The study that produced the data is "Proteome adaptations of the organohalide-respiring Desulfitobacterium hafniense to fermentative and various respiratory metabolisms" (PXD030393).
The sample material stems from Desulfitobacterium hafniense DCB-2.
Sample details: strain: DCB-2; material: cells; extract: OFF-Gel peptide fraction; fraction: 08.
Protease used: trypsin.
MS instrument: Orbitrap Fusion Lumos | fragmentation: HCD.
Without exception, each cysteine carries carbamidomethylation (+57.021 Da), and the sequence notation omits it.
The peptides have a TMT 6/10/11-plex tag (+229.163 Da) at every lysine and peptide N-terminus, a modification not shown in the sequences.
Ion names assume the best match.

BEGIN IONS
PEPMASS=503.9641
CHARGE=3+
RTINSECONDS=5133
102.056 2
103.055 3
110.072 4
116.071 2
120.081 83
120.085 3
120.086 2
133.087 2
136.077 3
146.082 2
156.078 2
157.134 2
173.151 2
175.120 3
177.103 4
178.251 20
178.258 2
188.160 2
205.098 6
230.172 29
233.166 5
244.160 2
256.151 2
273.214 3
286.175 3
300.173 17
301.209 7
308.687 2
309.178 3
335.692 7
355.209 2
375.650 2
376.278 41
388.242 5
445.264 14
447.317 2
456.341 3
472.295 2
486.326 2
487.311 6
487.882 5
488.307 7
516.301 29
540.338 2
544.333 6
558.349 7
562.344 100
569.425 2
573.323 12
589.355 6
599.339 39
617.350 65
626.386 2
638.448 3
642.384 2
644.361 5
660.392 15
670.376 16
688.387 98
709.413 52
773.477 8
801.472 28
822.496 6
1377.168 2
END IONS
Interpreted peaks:
| m/z | ion |
|---|---|
| 102.056 | imm. E |
| 120.081 | imm. F |
| 177.103 | int(FG-CO) |
| 205.098 | int(FG) |
| 230.172 | tag ion |
| 244.160 | y2-H2O²⁺ |
| 273.214 | a1 |
| 301.209 | b1 |
| 355.209 | y4²⁺ |
| 376.278 | y1 |
| 388.242 | b2 |
| 445.264 | b3 |
| 487.311 | y2-H2O |
| 488.307 | a4 |
| 516.301 | b4 |
| 544.333 | y3-H2O |
| 562.344 | y3 |
| 589.355 | a5 |
| 599.339 | b5-H2O |
| 617.350 | b5 |
| 660.392 | a6 |
| 670.376 | b6-H2O |
| 688.387 | b6 |
| 709.413 | y4 |
| 773.477 | a7 |
| 801.472 | b7 |
| 822.496 | y5 |
Hits:
#1 ASGATALFGEK (99%)
Modifications: only the fixed ones
Error: +6.6 ppm
Matched intensity: 82%
Backbone bonds with an ion: 9 of 10
From protein: Alanine--tRNA ligase (alaS, Q24UT2)
Protein positions: 637-647
Protein's organism: Desulfitobacterium hafniense
Neutral mass: 1508.870 Da